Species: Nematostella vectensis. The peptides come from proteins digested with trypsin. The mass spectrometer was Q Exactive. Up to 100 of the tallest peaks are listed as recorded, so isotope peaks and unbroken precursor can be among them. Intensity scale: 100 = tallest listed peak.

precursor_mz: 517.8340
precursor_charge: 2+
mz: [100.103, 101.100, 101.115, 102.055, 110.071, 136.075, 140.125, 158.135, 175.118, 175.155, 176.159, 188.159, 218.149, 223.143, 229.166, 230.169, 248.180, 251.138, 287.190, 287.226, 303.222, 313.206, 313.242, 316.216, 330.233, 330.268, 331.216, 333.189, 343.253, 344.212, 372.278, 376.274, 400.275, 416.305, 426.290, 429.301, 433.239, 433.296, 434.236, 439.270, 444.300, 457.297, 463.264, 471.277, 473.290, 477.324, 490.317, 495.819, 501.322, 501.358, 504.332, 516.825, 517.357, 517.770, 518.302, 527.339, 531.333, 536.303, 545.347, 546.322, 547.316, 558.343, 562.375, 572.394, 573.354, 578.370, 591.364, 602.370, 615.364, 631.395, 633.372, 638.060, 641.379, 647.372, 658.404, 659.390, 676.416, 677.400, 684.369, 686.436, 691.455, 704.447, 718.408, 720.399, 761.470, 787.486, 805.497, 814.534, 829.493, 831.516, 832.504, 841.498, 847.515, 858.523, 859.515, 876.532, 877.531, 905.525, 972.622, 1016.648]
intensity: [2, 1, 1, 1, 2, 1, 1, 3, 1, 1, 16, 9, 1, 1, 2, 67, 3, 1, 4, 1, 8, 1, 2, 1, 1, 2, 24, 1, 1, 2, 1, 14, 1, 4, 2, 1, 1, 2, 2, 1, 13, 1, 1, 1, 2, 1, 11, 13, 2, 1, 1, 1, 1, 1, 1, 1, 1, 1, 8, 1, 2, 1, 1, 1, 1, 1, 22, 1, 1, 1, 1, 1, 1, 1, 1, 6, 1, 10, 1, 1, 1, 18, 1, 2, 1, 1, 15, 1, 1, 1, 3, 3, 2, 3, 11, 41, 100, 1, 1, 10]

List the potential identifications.
[TMT6plex]-TIFIVGR, 95%

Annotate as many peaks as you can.
175.118 y(1)
230.169 whole tag
303.222 a(1)
331.216 b(1)
344.212 y(6)-NH3 2+
416.305 a(2)
426.290 b(2)-H2O
444.300 b(2)
573.354 b(3)-H2O
591.364 b(3)
686.436 b(4)-H2O
704.447 b(4)

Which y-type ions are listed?
y1.

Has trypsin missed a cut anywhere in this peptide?
No missed sites.

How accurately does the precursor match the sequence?
The error is +4.6 ppm, given a calculated m/z of 517.8316.

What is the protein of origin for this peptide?
Hexosyltransferase (NEMVEDRAFT_v1g125007, A7SNK7), residues 10 to 16.